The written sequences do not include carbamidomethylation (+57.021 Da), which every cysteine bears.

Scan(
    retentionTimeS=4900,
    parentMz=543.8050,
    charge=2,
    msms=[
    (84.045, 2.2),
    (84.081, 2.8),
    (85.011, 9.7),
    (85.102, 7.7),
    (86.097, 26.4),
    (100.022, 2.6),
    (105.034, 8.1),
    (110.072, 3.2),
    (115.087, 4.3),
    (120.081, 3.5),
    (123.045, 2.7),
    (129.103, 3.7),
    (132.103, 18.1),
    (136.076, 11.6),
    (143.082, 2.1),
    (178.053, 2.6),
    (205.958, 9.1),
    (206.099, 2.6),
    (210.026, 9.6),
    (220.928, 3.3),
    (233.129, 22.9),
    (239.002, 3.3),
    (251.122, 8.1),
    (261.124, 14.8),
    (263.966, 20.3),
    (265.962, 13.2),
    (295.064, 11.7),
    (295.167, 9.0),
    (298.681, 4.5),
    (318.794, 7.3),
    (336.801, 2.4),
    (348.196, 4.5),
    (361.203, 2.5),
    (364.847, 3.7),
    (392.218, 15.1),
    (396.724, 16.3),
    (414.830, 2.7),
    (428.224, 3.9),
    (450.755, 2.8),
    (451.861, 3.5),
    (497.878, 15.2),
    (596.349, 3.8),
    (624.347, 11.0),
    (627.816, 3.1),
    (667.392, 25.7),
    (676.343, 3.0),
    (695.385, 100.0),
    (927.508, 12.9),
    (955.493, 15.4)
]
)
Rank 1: AAERPVAPYL - near certain
Modifications: none
Share of listed intensity explained: 64%
Protein's organism: Trypanosoma cruzi
Precursor neutral mass: 1085.595 Da
Residues the ladder does not order: E3-R4, P5-V6
Ion assignments: 695.39 [b7]; 86.10 [L/I immonium]; 667.39 [a7]; 233.13 [int. PY-CO]; 132.10 [y1]; 396.72 [b8++]; 955.49 [b9]; 392.22 [y3]; 261.12 [int. PY]; 927.51 [y8-NH3]; 136.08 [Y immonium]; 624.35 [b6]; 295.17 [y2]; 348.20 [b7++]; 115.09 [a2]; 428.22 [b4]; 596.35 [a6]; 84.05 [E-H2O immonium]; 143.08 [b2]

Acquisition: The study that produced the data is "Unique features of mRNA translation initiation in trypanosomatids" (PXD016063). The study's record names Leishmania tarentolae and Trypanosoma cruzi strain CL Brener. Proteolysis: trypsin. For these measurements the instrument was Q Exactive.